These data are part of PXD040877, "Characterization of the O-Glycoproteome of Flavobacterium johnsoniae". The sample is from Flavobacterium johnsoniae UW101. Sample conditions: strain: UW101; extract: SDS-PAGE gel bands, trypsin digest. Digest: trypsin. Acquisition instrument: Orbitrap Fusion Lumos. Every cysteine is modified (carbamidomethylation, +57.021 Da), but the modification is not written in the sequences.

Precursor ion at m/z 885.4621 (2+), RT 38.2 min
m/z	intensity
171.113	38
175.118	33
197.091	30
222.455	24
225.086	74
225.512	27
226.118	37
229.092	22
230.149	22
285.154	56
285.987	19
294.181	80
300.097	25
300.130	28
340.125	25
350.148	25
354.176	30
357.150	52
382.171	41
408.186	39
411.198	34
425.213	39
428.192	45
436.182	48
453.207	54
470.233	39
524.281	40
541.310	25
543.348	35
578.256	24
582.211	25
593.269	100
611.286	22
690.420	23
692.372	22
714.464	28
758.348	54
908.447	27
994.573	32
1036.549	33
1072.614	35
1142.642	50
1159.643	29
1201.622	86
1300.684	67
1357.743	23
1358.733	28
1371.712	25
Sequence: LGNNAVTTKLFW(+15.99)DKF (75%); else another sequence or form (25%)
Precursor neutral mass: 1768.910 Da
Assignments:
294.181 → y2 +KF
611.286 → y4 +W(+15.99)D
758.348 → y5 +F
1201.622 → y9
1300.684 → y10 +V
171.113 → b2 +LG
285.154 → b3 +N
470.233 → b5 +NA
1159.643 → b11
593.269 → y4-H2O
382.171 → b4-NH3
453.207 → b5-NH3
994.573 → b10-H2O
229.092 → int NN
230.149 → int TK
300.130 → int NNA
350.148 → int FW(+15.99)
357.150 → int GNNA
578.256 → int LFW(+15.99)D